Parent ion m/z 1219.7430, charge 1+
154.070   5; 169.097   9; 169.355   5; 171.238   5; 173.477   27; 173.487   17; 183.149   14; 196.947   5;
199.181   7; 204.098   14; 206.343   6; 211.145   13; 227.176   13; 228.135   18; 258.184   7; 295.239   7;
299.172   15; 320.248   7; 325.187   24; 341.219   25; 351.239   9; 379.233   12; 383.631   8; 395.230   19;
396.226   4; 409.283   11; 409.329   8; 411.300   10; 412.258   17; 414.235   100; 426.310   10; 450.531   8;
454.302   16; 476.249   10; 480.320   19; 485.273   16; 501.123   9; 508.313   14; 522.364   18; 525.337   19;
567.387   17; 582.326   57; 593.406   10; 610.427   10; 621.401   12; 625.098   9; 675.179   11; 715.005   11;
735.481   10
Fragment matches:
- 199.181: a2
- 204.098: y2
- 227.176: b2
- 299.172: y3-H2O
- 325.187: internal-PLN
- 341.219: internal-LLN
- 379.233: internal-PAPL
- 396.226: y4-H2O
- 412.258: internal-LNLA
- 414.235: y4
- 426.310: a4
- 454.302: b4
- 485.273: y5
- 567.387: b5
- 582.326: y6
- 621.401: b6-NH3
- 735.481: b7
Suggested sequence: LLLNLAPAPLNA, probability 99%
Molecular formula: C57H98N14O15
Calculated mass: 1218.7336 Da
Intensity explained: 51%
Backbone bonds with an ion: 7 of 11
Observed mass: 1218.736 Da

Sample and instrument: The biological material was derived from Homo sapiens. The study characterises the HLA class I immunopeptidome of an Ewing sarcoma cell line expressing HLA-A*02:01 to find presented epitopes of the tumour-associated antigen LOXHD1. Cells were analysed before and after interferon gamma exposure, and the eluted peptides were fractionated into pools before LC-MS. Experimental condition: run type: fraction series; strain: SK-N-MC expressing HLA-A*02:01; material: cells; health: Ewing sarcoma; treatment: untreated; extract: HLA class I peptides (bb7.2 immunoprecipitation); fraction: 2. No protease step here; the peptides were measured undigested. The mass spectrometer used for acquisition was Orbitrap Fusion.